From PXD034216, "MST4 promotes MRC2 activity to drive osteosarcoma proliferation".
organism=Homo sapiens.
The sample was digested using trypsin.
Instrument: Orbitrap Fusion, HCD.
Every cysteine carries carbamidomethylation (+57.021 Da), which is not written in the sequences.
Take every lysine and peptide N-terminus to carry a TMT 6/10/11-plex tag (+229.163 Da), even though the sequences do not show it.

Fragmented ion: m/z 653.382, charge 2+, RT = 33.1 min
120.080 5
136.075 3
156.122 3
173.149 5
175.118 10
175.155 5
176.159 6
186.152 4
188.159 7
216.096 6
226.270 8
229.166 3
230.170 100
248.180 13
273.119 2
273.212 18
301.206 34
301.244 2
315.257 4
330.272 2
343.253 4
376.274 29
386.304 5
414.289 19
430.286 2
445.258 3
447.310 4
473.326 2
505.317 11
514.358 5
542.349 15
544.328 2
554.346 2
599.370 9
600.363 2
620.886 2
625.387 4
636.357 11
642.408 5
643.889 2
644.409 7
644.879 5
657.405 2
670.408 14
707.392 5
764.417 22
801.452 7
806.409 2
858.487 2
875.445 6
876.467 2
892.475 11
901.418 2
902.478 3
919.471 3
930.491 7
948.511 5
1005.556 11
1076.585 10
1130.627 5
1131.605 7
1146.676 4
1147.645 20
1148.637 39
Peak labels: 230.170 is intact tag | 301.206 is b1 | 376.274 is y1 | 764.417 is y5 | 414.289 is b2 | 273.212 is a1 | 542.349 is b3 | 670.408 is b5 | 892.475 is y6 | 505.317 is y2 | 636.357 is y3 | 1005.556 is y7 | 599.370 is b4 | 930.491 is b7 | 801.452 is b6 | 875.445 is y6-NH3 | 514.358 is a3 | 707.392 is y4 | 642.408 is a5
Proposed sequence: ALQGAMEK (prob. 0.99)
Modifications: only the fixed ones
Chemical formula: C51[13C]8H102N12[15N]2O16S
Explained intensity: 58%
Cleavages seen: 7 of 7
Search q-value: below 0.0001
Organism: Homo sapiens
Measured neutral mass: 1304.749 Da
Residues whose order the peaks leave open: none